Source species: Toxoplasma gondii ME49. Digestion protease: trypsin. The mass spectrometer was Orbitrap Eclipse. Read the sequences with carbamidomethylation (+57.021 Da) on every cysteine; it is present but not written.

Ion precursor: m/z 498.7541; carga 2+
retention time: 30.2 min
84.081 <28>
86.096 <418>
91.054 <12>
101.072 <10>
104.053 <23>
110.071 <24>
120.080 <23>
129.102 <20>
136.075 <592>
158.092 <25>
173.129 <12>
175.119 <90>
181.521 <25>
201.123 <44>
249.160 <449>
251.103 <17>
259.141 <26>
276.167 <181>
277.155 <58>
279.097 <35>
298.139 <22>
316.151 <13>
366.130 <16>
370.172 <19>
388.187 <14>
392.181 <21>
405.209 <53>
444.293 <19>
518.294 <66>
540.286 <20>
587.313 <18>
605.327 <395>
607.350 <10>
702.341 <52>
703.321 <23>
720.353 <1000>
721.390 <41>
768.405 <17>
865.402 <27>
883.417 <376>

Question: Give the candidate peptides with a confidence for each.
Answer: LYDSIETR [0.99]

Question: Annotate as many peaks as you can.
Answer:
ion	m/z
imm L/I	86.10
imm Y	136.08
y1-NH3+	158.09
internal SI-CO	173.13
y1+	175.12
internal SI	201.12
a2+	249.16
internal YD-CO	251.10
b2-H2O+	259.14
y2+	276.17
b2+	277.16
internal YD	279.10
internal DSI-H2O	298.14
internal DSI	316.15
internal YDS	366.13
y3-NH3+	388.19
b3+	392.18
y3+	405.21
y4+	518.29
y5-H2O+	587.31
y5+	605.33
y6-H2O+	702.34
y6+	720.35
y7-H2O+	865.40
y7+	883.42

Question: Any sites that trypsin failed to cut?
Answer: Count: 0.

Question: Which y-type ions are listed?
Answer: y1, y2, y3, y4, y5, y6 and y7.